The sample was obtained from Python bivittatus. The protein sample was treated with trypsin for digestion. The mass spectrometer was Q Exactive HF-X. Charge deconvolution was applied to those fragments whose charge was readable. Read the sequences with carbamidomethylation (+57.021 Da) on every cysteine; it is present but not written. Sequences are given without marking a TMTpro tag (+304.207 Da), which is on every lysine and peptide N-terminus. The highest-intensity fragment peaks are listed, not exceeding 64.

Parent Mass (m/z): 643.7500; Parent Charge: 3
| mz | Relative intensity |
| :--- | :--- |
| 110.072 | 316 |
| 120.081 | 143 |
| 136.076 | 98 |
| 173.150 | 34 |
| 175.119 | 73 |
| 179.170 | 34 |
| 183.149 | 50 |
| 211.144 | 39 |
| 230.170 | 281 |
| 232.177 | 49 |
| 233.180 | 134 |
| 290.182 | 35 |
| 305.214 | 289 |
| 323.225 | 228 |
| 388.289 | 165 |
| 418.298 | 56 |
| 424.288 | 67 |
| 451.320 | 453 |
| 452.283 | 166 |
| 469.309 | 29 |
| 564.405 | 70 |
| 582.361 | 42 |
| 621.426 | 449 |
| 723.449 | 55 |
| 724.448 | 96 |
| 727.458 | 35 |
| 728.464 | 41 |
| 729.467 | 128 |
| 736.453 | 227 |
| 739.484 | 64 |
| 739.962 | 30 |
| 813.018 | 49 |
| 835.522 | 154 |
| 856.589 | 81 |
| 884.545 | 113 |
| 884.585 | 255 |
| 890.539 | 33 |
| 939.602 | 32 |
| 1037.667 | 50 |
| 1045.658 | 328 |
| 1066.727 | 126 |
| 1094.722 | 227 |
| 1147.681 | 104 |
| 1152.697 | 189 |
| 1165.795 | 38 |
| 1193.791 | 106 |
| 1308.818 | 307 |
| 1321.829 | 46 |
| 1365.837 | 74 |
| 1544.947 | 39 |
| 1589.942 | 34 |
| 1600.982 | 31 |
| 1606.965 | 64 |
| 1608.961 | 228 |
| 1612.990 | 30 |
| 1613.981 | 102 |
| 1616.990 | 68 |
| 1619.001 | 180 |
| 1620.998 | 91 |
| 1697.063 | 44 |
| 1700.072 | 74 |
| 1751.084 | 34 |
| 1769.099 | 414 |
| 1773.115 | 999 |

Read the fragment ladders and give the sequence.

The precursor, m/z 643.7500 with charge state 3+, has neutral mass 1928.228 Da.

y fragments, read from the C-terminus, starting with one water and one proton (19.018):
y1 451.320: +432.302 = K(+304.21)
y2 564.405: +113.085 = L/I
y3 621.426: +57.021 = G
y4 736.453: +115.027 = D
y5 835.522: +99.069 = V
y7 1045.658: +210.136 = a gap that fits L/I + P (order open)
Last y -> MH+ (whole peptide): 883.58 = a gap that fits F + K(+304.21), after taking off the terminal +304.21 (order open)

b series (read from the N-terminus; start 1.007, a proton):
b1 452.283: +451.276 = F with the terminal +304.21
b2 884.585: +432.302 = K(+304.21)
b4 1094.722: +210.137 = a gap that fits L/I + P (order open)
b5 1193.791: +99.069 = V
b6 1308.818: +115.027 = D
b7 1365.837: +57.019 = G
End of the b ladder to MH+ - H2O: 545.39 = a gap that fits K(+304.21) + L/I (order open)

Sequence with mass gaps: FK<210.137>VDGLK. I and L are not distinguished.

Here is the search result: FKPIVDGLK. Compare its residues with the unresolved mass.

PI accounts for the 210.137 gap (calc. 210.137).
The whole peptide comes to 1928.228 Da, against 1928.228 measured.

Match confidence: very high
Annotation: 451.320 is y1, 564.405 is y2, 621.426 is y3, 736.453 is y4, 835.522 is y5, 1045.658 is y7, 739.484 is y8^2+, 452.283 is b1, 884.585 is b2, 1094.722 is b4, 1193.791 is b5, 1308.818 is b6, 1365.837 is b7, 739.962 is b8^2+, 424.288 is a1, 856.589 is a2, 1066.727 is a4, 1165.795 is a5, 120.081 is immonium F, 305.214 is tag ion